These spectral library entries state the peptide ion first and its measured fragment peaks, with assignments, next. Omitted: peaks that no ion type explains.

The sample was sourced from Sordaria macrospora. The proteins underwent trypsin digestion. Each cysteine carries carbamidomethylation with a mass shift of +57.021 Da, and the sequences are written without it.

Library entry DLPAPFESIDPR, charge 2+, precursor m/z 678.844
120.081, 2% = imm F / 141.102, 9% = internal-PA-CO / 169.097, 13% = internal-PA / 175.119, 4% = y1 /
201.123, 16% = a2 / 217.133, 4% = internal-PF-CO / 229.118, 5% = b2 / 245.128, 4% = internal-PF /
255.145, 2% = y2-NH3 / 272.171, 100% = y2 / 326.171, 9% = b3 / 374.171, 5% = internal-PFE /
397.208, 1% = b4 / 461.203, 2% = internal-PFES / 480.743, 8% = y8++ / 542.260, 2% = internal-PAPFE /
556.276, 1% = y10-NH3++ / 587.316, 4% = y5 / 689.314, 20% = internal-PFESID / 716.356, 5% = y6 /
857.406, 10% = b8 / 863.424, 4% = y7 / 960.481, 28% = y8 / 1031.517, 5% = y9 /
1128.568, 8% = y10
Confidence: confident, 99%

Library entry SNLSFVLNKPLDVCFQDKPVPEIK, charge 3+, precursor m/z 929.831
227.102, 14% = internal-PE / 235.106, 7% = internal-SF / 243.145, 13% = internal-NK / 260.197, 51% = y2 /
287.171, 5% = a3 / 315.166, 38% = b3 / 334.176, 8% = internal-SFV / 340.186, 7% = internal-PEI /
384.186, 18% = b4-H2O / 402.197, 16% = b4 / 486.293, 100% = y4 / 531.258, 23% = b5-H2O /
549.268, 5% = b5 / 630.323, 10% = b6-H2O / 631.311, 17% = b6-NH3 / 648.334, 21% = b6 /
682.414, 58% = y6 / 761.407, 6% = b7 / 810.510, 47% = y7 / 925.521, 23% = y8 /
957.011, 6% = y16++ / 1014.031, 14% = y17++ / 1053.582, 9% = y9 / 1120.103, 10% = y19++ /
1200.640, 26% = y10 / 1328.717, 8% = b12 / 1360.678, 18% = y11 / 1459.734, 41% = y12 /
1574.787, 5% = y13 / 1784.923, 85% = y15 / 2140.132, 85% = y18
Confidence: confident, 99%

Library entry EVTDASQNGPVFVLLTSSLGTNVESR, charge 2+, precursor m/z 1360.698
201.123, 4% = a2 / 217.081, 3% = internal-TD / 262.151, 15% = y2 / 288.119, 3% = internal-TDA /
391.192, 9% = y3 / 427.177, 5% = b4-H2O / 498.222, 5% = b5-H2O / 603.257, 2% = b6 /
604.299, 10% = y5 / 705.347, 5% = y6 / 713.302, 4% = b7-H2O / 762.371, 50% = y7 /
845.348, 3% = b8 / 875.453, 16% = y8 / 902.377, 4% = b9 / 962.487, 20% = y9 /
1049.516, 52% = y10 / 1081.479, 2% = b11-NH3 / 1150.561, 100% = y11 / 1263.655, 42% = y12 /
1344.620, 2% = b13 / 1376.730, 50% = y13 / 1377.726, 60% = y13 13C / 1475.810, 23% = y14 /
1622.862, 22% = y15 / 1623.869, 44% = y15 13C / 1819.001, 4% = y17 / 1876.012, 12% = y18 /
1990.079, 4% = y19
Confidence: confident, 99%

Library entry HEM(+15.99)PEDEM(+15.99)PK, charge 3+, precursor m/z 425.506
102.055, 6% = imm E / 110.071, 27% = imm H / 129.102, 19% = y1-H2O / 130.086, 4% = y1-NH3 /
147.112, 10% = y1 / 199.109, 3% = internal-PE-CO / 207.576, 12% = b3++ / 226.155, 4% = y2-H2O /
227.103, 7% = internal-PE / 244.165, 45% = y2 / 249.097, 3% = b2-H2O / 267.109, 27% = b2 /
327.200, 5% = y3-CH4SO / 350.146, 5% = b3-CH4SO / 391.200, 4% = y3 / 396.134, 44% = b3-H2O /
414.144, 100% = b3 / 422.181, 5% = y7-H2O++ / 456.244, 5% = y4-CH4SO / 520.245, 12% = y4 /
571.272, 44% = y5-CH4SO / 635.270, 49% = y5 / 746.297, 23% = y6-H2O
Confidence: confident, 99%

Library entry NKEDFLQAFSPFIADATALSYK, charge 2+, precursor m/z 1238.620
226.118, 10% = b2-NH3 / 242.150, 10% = internal-LQ / 243.144, 14% = b2 / 310.177, 10% = y2 /
372.188, 10% = b3 / 392.143, 7% = internal-EDF / 397.207, 21% = y3 / 487.220, 10% = b4 /
510.282, 14% = y4 / 634.281, 11% = b5 / 682.380, 20% = y6 / 729.348, 7% = b6-H2O /
747.359, 31% = b6 / 753.408, 54% = y7 / 868.431, 20% = y8 / 875.420, 33% = b7 /
939.468, 16% = y9 / 946.452, 13% = b8 / 1093.532, 53% = b9 / 1180.555, 26% = b10 /
1296.676, 89% = y12 / 1297.689, 99% = y12 13C / 1383.704, 75% = y13 / 1384.705, 78% = y13 13C /
1530.772, 28% = y14 / 1601.802, 100% = y15 / 1712.847, 42% = y16-NH3 / 1842.994, 7% = y17 /
2105.006, 4% = y19
Confidence: confident, 99%

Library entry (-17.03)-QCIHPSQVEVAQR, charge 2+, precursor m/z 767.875
175.119, 4% = y1 / 223.155, 3% = internal-IH-CO / 235.119, 3% = internal-HP / 251.150, 1% = internal-IH /
272.070, 4% = b2 / 374.215, 2% = y3 / 473.283, 4% = y4 / 494.218, 22% = a4 /
507.274, 2% = y9++ / 522.214, 27% = b4 / 541.261, 1% = internal-PSQVE / 566.796, 4% = y10-H2O++ /
575.801, 5% = y10++ / 602.325, 3% = y5 / 701.396, 3% = y6 / 829.458, 3% = y7 /
834.354, 2% = b7 / 916.486, 8% = y8 / 933.422, 2% = b8 / 995.532, 3% = y9-H2O /
996.515, 3% = y9-NH3 / 1013.538, 100% = y9 / 1062.464, 4% = b9 / 1150.597, 4% = y10 /
1161.529, 2% = b10 / 1360.623, 1% = b12
Confidence: confident, 99%